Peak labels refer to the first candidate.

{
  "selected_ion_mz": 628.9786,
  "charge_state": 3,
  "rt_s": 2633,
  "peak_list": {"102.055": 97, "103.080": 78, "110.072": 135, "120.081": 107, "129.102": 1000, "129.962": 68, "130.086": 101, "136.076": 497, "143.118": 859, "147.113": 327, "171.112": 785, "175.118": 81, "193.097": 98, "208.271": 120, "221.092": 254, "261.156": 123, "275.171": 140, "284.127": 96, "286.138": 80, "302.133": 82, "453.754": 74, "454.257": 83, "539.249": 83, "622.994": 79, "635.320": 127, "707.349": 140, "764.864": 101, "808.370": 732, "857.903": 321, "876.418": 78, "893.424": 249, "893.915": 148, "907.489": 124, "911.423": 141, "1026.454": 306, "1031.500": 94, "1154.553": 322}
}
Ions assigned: y1 +K (147.11), y3 +GA (275.17), y6 +SC[+57.0215]L (635.32), y8 +FE (911.42), y9 +D (1026.45), y10 +K (1154.55), y12++ +MK (707.35), y13++ +D (764.86), y14++ +S (808.37), y14+++ (539.25), y15++ +V (857.90), y16++ +A (893.42), b2 +VA (171.11), y1-H2O (129.10), y1-NH3 (130.09), a2 (143.12), internal VSD (302.13), imm. E (102.06), imm. F (120.08)
Candidate peptides:
1. VAVSDMKKDFESC[+57.0215]LGAK: confident
Modified residues: carbamidomethylation on C13
Chemical formula: C80H133N21O27S2
Monoisotopic mass: 1883.9121 Da
Intensity explained: 72%
Cleavages seen: 11 of 16
Protein: Cytoplasmic aconitate hydratase (ACO1, P21399)
Species: Homo sapiens
Order taken from the database: M6-K7, F10-E11, S12-L14, G15-A16

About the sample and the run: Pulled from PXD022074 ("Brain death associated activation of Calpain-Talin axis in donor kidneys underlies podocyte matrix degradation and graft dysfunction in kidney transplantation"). Material from Homo sapiens was analysed. Sample details: run type: fraction series; material: kidney cortex biopsy, pooled; fraction: gel slice 08. Peptides were produced with trypsin as the protease. Source instrument: Q Exactive HF.